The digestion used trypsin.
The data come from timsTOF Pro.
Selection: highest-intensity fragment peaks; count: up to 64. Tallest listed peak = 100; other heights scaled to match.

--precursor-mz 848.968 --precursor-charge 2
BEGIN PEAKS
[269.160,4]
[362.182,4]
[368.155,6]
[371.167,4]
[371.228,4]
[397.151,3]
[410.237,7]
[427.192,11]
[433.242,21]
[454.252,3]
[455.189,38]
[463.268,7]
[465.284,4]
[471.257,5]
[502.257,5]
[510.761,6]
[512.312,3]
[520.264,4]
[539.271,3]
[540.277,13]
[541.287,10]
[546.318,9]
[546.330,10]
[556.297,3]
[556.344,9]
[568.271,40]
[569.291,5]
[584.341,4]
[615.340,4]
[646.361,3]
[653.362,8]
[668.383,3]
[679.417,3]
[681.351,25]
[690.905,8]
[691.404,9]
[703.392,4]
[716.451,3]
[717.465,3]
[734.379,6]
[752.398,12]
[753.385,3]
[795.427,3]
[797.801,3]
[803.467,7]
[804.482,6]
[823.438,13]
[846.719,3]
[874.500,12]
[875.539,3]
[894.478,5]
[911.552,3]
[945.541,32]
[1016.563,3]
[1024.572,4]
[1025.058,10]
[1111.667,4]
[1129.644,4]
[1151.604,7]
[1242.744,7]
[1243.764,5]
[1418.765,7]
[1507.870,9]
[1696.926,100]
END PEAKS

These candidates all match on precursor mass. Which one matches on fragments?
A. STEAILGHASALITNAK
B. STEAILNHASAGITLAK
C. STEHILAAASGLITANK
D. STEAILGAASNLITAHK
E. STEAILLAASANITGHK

C fits best. Matches among the b and y ions: 5 for A, 2 for B, 15 for C, 2 for D and 2 for E.

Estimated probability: 0.99
Fragment assignments: 1696.926 parent, 568.271 b5, 455.189 b4, 945.541 y10, 681.351 b6, 433.242 y4, 823.438 b8, 540.277 a5, 874.500 y9, 752.398 b7, 427.192 a4, 546.330 y5, 653.362 a6, 1151.604 b12, 1242.744 y13, 803.467 y8, 1418.765 b15-H2O, 368.155 internal-TEH, 734.379 b7-H2O, 510.761 b11-H2O++, 894.478 b9, 1129.644 y12, 1111.667 y12-H2O, 371.228 internal-SGLI, 1016.563 y11